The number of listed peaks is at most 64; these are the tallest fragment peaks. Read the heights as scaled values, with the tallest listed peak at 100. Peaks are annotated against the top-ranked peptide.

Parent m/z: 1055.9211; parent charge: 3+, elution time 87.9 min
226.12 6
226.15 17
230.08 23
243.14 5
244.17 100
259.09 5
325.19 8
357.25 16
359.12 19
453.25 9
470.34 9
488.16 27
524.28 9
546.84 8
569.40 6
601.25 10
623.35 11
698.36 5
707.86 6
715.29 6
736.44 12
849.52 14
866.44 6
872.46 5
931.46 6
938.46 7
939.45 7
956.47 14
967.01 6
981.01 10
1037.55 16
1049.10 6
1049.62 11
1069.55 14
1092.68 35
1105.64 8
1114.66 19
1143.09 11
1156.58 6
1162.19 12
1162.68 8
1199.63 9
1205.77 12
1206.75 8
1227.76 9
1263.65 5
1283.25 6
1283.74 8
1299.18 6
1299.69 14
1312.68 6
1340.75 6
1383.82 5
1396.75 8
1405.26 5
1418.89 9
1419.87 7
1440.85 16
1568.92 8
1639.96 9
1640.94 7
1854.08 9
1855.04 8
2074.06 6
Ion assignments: none
Proposed sequence: no reliable match
Precursor neutral mass: 3164.741 Da

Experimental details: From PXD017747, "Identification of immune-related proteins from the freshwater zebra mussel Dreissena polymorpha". Derived from Dreissena polymorpha. The peptides come from proteins digested with trypsin. Instrument of acquisition: Q Exactive HF.